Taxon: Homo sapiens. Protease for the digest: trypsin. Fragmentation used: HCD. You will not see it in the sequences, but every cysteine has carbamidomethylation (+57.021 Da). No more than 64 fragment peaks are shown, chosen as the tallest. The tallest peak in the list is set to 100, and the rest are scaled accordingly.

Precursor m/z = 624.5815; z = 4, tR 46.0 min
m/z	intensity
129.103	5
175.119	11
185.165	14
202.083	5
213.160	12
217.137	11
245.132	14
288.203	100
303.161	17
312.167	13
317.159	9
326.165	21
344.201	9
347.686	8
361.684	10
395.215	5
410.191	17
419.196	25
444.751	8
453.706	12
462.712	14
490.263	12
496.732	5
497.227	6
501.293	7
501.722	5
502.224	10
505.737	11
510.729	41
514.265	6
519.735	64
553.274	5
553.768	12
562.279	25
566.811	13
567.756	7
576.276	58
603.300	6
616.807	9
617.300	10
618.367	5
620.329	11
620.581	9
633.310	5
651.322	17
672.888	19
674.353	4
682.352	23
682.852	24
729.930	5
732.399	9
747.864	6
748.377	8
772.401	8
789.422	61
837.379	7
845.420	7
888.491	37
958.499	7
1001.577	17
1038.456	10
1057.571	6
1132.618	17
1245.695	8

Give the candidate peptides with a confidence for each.
ELRDHADSNIVIMLVGNKSDLR
Posterior probability: 99%
Other candidates: none found

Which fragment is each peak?
175.119 = y1, 185.165 = internal IV-CO, 202.083 = internal SN, 213.160 = internal IV, 217.137 = internal IM-CO, 245.132 = internal IM, 288.203 = y2, 317.159 = b5-H2O++, 326.165 = b5++, 344.201 = internal VIM, 361.684 = b6++, 395.215 = y7++, 410.191 = b7-H2O++, 419.196 = b7++, 444.751 = y8++, 453.706 = b8-H2O++, 462.712 = b8++, 490.263 = y4, 501.293 = y9++, 510.729 = b9-H2O++, 514.265 = b4, 519.735 = b9++, 566.811 = y10++, 576.276 = b10++, 616.807 = b11-H2O++, 617.300 = b11-NH3++, 620.329 = precursor-NH3++++, 620.581 = precursor-NH3++++ 13C, 633.310 = b5-H2O, 651.322 = b5, 672.888 = y12++, 682.352 = b12++, 682.852 = b12++ 13C, 732.399 = y6, 772.401 = y7-NH3, 789.422 = y7, 837.379 = b7, 888.491 = y8, 1001.577 = y9, 1038.456 = b9, 1132.618 = y10, 1245.695 = y11

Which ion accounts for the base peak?
m/z 288.203 corresponds to y2, i.e. the last 2 residues (LR), charge 1+.

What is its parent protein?
Ras-related protein Rab-11B (RAB11B, Q15907), residues 108 to 129 (shared; other genes: 1).

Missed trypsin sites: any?
2 skipped, after R3 and K18.

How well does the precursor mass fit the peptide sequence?
Theoretical m/z = 624.5813, thus error = +0.3 ppm.